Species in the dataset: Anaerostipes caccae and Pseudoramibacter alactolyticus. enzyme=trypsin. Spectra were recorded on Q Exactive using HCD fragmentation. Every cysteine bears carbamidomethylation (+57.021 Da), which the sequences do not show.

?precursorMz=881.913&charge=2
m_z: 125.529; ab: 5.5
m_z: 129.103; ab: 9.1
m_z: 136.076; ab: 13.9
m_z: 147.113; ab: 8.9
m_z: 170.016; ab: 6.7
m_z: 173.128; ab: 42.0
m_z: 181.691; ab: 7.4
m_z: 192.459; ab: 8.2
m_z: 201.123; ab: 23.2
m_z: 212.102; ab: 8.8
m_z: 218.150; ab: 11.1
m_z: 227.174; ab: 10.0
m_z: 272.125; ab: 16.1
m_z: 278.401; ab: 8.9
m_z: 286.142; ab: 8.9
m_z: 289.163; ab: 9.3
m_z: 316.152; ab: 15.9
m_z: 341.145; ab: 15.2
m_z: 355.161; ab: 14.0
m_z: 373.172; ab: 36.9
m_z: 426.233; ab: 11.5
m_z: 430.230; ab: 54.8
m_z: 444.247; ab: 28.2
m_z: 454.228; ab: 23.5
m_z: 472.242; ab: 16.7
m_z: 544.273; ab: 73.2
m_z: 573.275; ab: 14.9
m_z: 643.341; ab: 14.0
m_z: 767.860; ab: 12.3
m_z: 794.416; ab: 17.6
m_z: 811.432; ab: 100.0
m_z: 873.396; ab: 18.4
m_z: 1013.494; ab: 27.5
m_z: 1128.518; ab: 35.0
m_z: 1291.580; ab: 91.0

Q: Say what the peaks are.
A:
147.113	y1
218.150	y2
430.230	y4
544.273	y5
643.341	y6
811.432	y8
1013.494	y10
1128.518	y11
1291.580	y12
201.123	b2
316.152	b3
373.172	b4
472.242	b5
129.103	y1-H2O
355.161	b4-H2O
454.228	b5-H2O
173.128	a2
444.247	a5
873.396	parent-NH3++
212.102	int. NP
272.125	int. DGV
286.142	int. IDG
136.076	immonium Y

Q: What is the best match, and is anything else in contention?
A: SIDGVYDSDPAVNPDAK - 0.99

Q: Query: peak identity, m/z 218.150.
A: Ion y2 is the peak at m/z 218.150: the last 2 residues (AK), charge 1+.

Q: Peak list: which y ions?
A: y1, y2, y4, y5, y6, y8, y10, y11 and y12.

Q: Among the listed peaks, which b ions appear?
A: b2, b3, b4 and b5.

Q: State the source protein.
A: Uridylate kinase (pyrH, B0MD61, Anaerostipes caccae), residues 164 to 180.